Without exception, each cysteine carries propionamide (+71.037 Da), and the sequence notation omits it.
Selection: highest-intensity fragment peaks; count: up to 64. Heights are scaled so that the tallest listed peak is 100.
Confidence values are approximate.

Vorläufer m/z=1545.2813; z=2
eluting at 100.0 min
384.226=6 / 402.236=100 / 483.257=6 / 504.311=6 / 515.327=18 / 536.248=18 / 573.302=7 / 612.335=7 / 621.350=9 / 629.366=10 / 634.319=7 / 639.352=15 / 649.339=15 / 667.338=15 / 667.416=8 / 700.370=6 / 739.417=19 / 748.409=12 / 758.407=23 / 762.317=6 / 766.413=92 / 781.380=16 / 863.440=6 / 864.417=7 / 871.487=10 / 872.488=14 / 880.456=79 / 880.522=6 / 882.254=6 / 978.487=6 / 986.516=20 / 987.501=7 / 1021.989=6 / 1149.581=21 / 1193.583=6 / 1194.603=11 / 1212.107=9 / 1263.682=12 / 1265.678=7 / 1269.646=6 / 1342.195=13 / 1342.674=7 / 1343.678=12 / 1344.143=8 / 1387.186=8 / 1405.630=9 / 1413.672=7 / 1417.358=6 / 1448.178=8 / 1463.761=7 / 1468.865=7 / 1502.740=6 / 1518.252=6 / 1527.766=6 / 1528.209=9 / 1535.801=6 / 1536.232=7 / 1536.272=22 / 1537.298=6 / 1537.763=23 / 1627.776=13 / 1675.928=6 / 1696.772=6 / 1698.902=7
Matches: {"VYGSFLVNPESGYN[+0.9840]VSLLYDLENLPASK": 0.55, "VYGSFLVNPESGYNVSLLYDLENLPASK via the M+1 peak": 0.15, "something else": 0.30}
A deamidated peptide is hard to tell from a heavier isotope of the unmodified one.
Observed mass: 3088.548 Da
Assigned peaks (best match):
y4-H2O: 384.23
y4: 402.24
y5: 515.33
b5-H2O: 536.25
y6-NH3: 612.34
y6: 629.37
a6: 639.35
b6-H2O: 649.34
b6: 667.34
b7-H2O: 748.41
y7: 758.41
b7: 766.41
b8-NH3: 863.44
y8: 871.49
b8: 880.46
y9: 986.52
y10: 1149.58
b11: 1193.58
y22 2+: 1212.11
y24 2+: 1342.20
b13: 1413.67
p-H2O 2+: 1536.27
b15: 1627.78
b16-H2O: 1696.77

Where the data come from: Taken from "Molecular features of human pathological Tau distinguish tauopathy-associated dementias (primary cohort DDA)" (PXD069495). The sample was prepared from Homo sapiens. Enzymatic digestion was performed using trypsin. What were the spectra measured on? timsTOF Pro.